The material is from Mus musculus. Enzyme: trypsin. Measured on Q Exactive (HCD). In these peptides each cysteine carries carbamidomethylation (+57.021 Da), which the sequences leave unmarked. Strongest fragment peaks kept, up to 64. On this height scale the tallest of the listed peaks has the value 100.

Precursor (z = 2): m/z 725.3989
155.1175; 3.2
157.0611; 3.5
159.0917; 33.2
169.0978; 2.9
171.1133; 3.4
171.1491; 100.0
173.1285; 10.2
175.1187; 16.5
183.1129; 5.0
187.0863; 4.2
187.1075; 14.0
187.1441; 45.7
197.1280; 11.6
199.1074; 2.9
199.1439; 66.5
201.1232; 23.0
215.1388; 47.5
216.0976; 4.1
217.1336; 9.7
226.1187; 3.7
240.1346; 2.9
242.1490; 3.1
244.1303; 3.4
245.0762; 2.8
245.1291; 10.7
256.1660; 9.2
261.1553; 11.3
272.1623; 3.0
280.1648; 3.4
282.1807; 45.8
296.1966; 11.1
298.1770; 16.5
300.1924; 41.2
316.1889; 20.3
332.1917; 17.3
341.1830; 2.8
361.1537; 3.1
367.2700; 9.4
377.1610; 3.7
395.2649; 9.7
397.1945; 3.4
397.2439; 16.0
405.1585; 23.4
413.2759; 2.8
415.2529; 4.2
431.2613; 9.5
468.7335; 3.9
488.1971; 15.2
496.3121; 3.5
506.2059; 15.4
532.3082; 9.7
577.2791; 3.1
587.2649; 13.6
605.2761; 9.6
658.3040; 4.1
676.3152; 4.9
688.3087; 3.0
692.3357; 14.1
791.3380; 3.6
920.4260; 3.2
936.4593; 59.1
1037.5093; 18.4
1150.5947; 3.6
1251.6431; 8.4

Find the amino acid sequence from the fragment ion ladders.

Precursor m/z = 725.3989, charge = 2+, neutral mass = 1448.783 Da.

y series, reading in from the C-terminus, initial value water plus a proton (19.018):
y2 261.1553: +242.1375 = a gap that fits E + L/I, or K + N (order open)
y3 332.1917: +71.0364 = A
y4 431.2613: +99.0696 = V
y5 532.3082: +101.0469 = T
y6 692.3357: +160.0275 = C(+57.02)
y8 936.4593: +244.1236 = a gap that fits F + P, or L/I + M (order open)
y9 1037.5093: +101.0500 = T
y10 1150.5947: +113.0854 = L/I
y11 1251.6431: +101.0484 = T
Between the last y ion and the whole peptide (MH+): 198.15 = possibly V + V

Series: b; read from: N-terminus; start: a proton (1.007):
b2 199.1439: +198.1366 = possibly V + V
b3 300.1924: +101.0485 = T
b4 413.2759: +113.0835 = L/I

Partial sequence: [gap 198.1366]TLT[gap 244.1236]CTVA[gap 242.1375]. Mass does not tell L from I, so L stands for either.

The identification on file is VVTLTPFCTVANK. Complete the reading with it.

Gap 198.1366 -> VV (198.137)
Gap 244.1236 -> PF (244.121)
Gap 242.1375 -> NK (242.138)
The peptide's calculated mass is 1448.770 Da.

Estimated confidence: fairly high, 90%
Marked peaks:
ion	m/z
y_2	261.1553
y_3	332.1917
y_4	431.2613
y_5	532.3082
y_6	692.3357
y_8	936.4593
y_8++	468.7335
y_9	1037.5093
y_10	1150.5947
y_11	1251.6431
b_2	199.1439
b_3	300.1924
b_4	413.2759
y_2-NH3	244.1303
b_3-H2O	282.1807
b_4-H2O	395.2649
b_5-H2O	496.3121
a_2	171.1491
VA internal	171.1133
VT-CO internal	173.1285
VT-H2O internal	183.1129
TL-CO internal	187.1441
TL-H2O internal	197.1280
TP internal	199.1074
VT internal	201.1232
TL internal	215.1388
PF-CO internal	217.1336
PF internal	245.1291
TVA internal	272.1623
TLT-H2O internal	298.1770
TLT internal	316.1889
CTV internal	361.1537
PFC internal	405.1585
VTLT internal	415.2529
TPFC internal	506.2059
PFCTV internal	605.2761
PFCTVA internal	676.3152